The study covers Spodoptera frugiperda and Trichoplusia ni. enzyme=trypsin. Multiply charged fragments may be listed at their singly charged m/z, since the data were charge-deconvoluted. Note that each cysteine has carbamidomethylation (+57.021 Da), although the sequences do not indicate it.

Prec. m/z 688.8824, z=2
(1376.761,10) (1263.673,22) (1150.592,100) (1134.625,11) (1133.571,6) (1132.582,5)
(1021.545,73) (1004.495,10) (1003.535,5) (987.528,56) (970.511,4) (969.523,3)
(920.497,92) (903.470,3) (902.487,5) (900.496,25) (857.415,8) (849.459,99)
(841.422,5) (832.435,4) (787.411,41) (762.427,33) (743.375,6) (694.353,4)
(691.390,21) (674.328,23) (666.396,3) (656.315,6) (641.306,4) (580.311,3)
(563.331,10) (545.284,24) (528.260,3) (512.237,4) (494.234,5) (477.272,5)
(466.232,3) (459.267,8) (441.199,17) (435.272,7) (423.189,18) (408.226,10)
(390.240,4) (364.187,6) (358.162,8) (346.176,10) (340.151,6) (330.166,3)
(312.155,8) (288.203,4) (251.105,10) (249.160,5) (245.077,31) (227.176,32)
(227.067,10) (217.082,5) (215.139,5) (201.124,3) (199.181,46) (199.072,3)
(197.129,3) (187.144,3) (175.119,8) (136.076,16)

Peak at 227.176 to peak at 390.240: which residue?
Difference 163.064, in line with tyrosine (Y) (residue mass 163.063).

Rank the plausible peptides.
ILYSILEHNFK 99%

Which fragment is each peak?
136.076 [immonium Y]; 199.181 [a2]; 201.124 [int. SI]; 227.176 [b2]; 251.105 [int. YS]; 346.176 [int. LYS-18]; 364.187 [int. LYS]; 390.240 [b3]; 408.226 [y3]; 477.272 [b4]; 494.234 [int. LEHN]; 528.260 [y4-17]; 545.284 [y4]; 656.315 [y5-18]; 674.328 [y5]; 787.411 [y6]; 900.496 [y7]; 970.511 [y8-17]; 987.528 [y8]; 1132.582 [y9-18]; 1133.571 [y9-17]; 1150.592 [y9]; 1263.673 [y10]; 1376.761 [p]

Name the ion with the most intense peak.
The peak at m/z 1150.592 is assigned to y9, which represents the last 9 residues (YSILEHNFK), charge 1+.

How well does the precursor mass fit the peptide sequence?
Expected m/z 688.8823; deviation +0.2 ppm.